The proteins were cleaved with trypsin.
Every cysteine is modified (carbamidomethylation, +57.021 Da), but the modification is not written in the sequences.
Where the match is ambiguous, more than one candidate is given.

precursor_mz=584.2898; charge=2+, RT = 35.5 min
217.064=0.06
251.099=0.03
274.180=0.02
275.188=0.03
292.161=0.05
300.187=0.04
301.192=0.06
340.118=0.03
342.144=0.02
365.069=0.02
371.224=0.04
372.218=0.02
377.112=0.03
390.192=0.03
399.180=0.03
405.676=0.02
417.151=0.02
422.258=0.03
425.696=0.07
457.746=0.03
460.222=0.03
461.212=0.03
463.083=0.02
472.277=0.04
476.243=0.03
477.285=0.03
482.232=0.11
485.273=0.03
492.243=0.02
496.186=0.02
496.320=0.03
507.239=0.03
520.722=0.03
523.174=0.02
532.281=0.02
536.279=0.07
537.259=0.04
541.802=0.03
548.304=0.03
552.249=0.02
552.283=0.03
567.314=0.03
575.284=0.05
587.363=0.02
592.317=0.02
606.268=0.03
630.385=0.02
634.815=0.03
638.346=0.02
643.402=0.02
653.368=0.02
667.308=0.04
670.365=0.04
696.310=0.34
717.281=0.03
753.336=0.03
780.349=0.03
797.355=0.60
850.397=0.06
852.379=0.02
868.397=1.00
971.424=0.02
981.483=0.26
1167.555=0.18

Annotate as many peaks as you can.
536.279: y(4), 696.310: y(5), 797.355: y(6), 399.180: y(6)^2, 868.397: y(7), 981.483: y(8), 300.187: b(3), 371.224: b(4), 472.277: b(5), 780.349: y(6)-NH3, 850.397: y(7)-H2O, 425.696: y(7)-H2O^2, 482.232: y(8)-H2O^2, 575.284: precursor-H2O^2, 377.112: internal-TCD

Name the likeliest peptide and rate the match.
1. SVIATCDFVR (prob. 99%)

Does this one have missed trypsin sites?
No, none.

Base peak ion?
The peak at m/z 868.397 belongs to y(7), i.e. the last 7 residues (ATCDFVR), charge 1+.

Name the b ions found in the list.
b3, b4 and b5.